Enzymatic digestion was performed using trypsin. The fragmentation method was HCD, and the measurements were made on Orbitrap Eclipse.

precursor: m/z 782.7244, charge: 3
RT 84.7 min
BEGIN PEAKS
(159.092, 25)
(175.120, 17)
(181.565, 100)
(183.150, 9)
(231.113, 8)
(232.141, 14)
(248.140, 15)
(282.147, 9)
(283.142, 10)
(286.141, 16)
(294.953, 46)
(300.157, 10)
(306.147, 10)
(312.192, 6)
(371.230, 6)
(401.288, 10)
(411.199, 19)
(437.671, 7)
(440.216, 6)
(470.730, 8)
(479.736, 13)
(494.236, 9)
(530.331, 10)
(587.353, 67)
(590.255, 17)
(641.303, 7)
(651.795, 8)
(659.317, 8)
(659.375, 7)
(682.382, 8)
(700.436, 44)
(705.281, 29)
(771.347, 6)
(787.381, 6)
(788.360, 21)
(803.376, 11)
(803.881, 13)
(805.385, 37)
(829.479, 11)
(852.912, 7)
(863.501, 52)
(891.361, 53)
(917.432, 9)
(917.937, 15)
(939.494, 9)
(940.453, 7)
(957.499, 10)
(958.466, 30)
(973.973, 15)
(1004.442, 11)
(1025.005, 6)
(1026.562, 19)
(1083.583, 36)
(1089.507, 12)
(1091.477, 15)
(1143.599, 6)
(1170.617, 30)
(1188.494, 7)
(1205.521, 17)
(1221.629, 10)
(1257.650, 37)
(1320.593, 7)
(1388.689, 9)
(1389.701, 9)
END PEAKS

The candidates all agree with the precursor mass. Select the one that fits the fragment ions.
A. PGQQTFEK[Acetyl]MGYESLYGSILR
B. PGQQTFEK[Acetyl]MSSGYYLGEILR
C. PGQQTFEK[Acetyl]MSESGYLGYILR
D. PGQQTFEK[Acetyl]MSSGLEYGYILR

B
Match counts for b and y ions: 11 for A, 19 for B, 12 for C and 15 for D.

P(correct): 99%
Fragment ions:
* 587.353 = y5
* 863.501 = y7
* 700.436 = y6
* 1257.650 = y11
* 1083.583 = y9
* 958.466 = b8
* 1170.617 = y10
* 788.360 = b7
* 411.199 = b4
* 1026.562 = y8
* 175.120 = y1
* 479.736 = b8 2+
* 1089.507 = b9
* 283.142 = b3
* 401.288 = y3
* 300.157 = internal EK[Acetyl]
* 530.331 = y4
* 494.236 = b5-H2O
* 1389.701 = y12 isotope
* 1388.689 = y12
* 282.147 = internal EK[Acetyl]-H2O
* 659.317 = b6
* 651.795 = b12-H2O 2+
* 470.730 = b8-H2O 2+
* 641.303 = b6-H2O
* 940.453 = b8-H2O
* 1320.593 = b12
* 440.216 = internal YYL